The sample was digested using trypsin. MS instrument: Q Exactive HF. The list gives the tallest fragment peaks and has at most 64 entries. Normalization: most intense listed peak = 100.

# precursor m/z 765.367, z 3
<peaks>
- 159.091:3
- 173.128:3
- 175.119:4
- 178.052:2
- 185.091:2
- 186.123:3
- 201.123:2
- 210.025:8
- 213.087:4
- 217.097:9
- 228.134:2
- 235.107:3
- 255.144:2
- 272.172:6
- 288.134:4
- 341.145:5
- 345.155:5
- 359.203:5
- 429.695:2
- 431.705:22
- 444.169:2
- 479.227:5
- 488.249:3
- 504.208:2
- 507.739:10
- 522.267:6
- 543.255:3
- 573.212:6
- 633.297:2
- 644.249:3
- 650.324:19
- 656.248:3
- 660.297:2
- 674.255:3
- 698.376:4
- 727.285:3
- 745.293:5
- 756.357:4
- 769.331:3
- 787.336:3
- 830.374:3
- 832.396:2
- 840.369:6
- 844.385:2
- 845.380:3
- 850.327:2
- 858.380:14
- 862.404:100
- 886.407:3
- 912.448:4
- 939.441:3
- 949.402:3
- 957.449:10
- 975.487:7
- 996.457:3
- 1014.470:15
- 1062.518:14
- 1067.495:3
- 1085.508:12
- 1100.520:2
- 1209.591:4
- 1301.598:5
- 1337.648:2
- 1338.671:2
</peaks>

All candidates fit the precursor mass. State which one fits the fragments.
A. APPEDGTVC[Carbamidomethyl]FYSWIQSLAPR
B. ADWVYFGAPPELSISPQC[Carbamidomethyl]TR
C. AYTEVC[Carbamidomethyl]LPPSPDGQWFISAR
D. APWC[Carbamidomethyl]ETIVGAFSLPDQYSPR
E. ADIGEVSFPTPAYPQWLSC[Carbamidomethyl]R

Answer: D

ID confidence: 0.99
Ions assigned: Imm-W = 159.091 | SL-CO internal = 173.128 | y1 = 175.119 | SP internal = 185.091 | SL internal = 201.123 | PD internal = 213.087 | FS-H2O internal = 217.097 | VGA internal = 228.134 | FS internal = 235.107 | y2-NH3 = 255.144 | y2 = 272.172 | PDQ internal = 341.145 | y3 = 359.203 | y7 2+ = 431.705 | PWC[Carbamidomethyl] internal = 444.169 | y8 2+ = 488.249 | C[Carbamidomethyl]ETI internal = 504.208 | y4 = 522.267 | PWC[Carbamidomethyl]E internal = 573.212 | y5-NH3 = 633.297 | b5 = 644.249 | y5 = 650.324 | PWC[Carbamidomethyl]ET internal = 674.255 | b6-H2O = 727.285 | b6 = 745.293 | b7-H2O = 840.369 | y7-H2O = 844.385 | y7-NH3 = 845.380 | b7 = 858.380 | y7 = 862.404 | b8-H2O = 939.441 | b8 = 957.449 | y8 = 975.487 | b9-H2O = 996.457 | b9 = 1014.470 | y9 = 1062.518 | b10-H2O = 1067.495 | b10 = 1085.508 | y10 = 1209.591 | b12-H2O = 1301.598 | y12 = 1337.648